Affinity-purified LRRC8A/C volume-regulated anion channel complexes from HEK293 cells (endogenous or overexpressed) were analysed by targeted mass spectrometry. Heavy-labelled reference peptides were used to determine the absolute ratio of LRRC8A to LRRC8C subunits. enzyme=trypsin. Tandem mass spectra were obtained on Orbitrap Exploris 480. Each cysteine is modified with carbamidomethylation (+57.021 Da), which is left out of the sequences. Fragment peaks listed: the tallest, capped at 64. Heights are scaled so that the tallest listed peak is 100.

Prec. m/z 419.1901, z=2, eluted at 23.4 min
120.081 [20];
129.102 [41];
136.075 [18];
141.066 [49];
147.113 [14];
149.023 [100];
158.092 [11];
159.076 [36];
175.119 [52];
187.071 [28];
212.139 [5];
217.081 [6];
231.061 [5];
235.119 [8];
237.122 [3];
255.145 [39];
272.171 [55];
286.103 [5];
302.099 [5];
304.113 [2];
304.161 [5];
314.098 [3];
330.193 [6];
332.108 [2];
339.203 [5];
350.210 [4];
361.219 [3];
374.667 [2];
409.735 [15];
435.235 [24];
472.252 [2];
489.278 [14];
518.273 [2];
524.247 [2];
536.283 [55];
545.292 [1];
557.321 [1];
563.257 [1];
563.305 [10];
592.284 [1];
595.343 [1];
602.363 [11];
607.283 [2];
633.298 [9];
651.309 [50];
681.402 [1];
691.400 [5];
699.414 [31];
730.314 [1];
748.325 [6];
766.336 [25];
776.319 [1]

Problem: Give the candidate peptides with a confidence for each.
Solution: ADDTYPR 99%

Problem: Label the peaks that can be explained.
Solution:
y4: 536.283
y2: 272.171
y1: 175.119
y5: 651.309
y2-NH3: 255.145
a2: 159.076
b2: 187.071
y6: 766.336
y3: 435.235
Imm-Y: 136.075
y1-NH3: 158.092
y5-H2O: 633.298
internal-DT: 217.081
y6-H2O: 748.325
internal-DD: 231.061
b3: 302.099
internal-DDT-H2O: 314.098
y6-H2O++: 374.667
internal-DDT: 332.108
y4-H2O: 518.273

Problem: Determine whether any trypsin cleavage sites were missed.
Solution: No missed sites.

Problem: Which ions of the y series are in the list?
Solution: y1, y2, y3, y4, y5 and y6.

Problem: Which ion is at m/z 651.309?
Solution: The ion y5 gives the peak at m/z 651.309; it corresponds to the last 5 residues (DTYPR), charge 1+.

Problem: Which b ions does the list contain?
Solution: b2 and b3.